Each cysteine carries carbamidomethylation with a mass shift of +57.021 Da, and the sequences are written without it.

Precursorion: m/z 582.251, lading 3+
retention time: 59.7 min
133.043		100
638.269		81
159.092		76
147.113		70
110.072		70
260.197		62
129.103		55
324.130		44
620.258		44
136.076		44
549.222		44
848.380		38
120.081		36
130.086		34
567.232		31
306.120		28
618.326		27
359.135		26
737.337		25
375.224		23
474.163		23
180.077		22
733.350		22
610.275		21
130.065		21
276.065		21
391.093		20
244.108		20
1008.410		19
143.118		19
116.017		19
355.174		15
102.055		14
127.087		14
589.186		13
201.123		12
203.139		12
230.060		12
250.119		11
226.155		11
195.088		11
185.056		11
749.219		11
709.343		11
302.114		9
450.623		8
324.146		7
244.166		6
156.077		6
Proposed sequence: EGHWGAVCDDGWDIK
Estimated probability: 0.99
Other candidates: none
Modified residues: only the fixed ones
Chemical formula: C76H105N21O25S
Calculated mass: 1743.7311 Da
Explained intensity: 78%
Cleavages seen: 10 of 14
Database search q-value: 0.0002
Source protein: CD5 molecule like (CD5L, A0A9L0TP99)
Location: 84-98
Species: Equus caballus
Observed mass: 1743.731 Da
Fragment ions: {"102.06": "a1", "110.07": "imm. H", "129.10": "y1-H2O", "130.09": "y1-NH3", "133.04": "imm. C(cam)", "147.11": "y1", "159.09": "imm. W", "195.09": "internal-GH", "244.11": "internal-WG", "260.20": "y2", "276.07": "internal-CD", "302.11": "internal-WD", "306.12": "b3-H2O", "324.13": "b3", "324.15": "internal-HW", "359.14": "internal-DGW", "375.22": "y3", "391.09": "internal-CDD", "474.16": "internal-DDGW", "549.22": "b5-H2O", "567.23": "b5", "610.28": "a6", "618.33": "y5", "620.26": "b6-H2O", "638.27": "b6", "709.34": "a7", "733.35": "y6", "737.34": "b7", "848.38": "y7", "1008.41": "y8"}

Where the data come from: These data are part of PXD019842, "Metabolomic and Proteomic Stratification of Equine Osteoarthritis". The origin of the sample is Equus caballus. Conditions of this sample: material: synovial fluid; extract: ProteoMiner depleted. Proteins were cut into peptides with trypsin. Spectra from Q Exactive.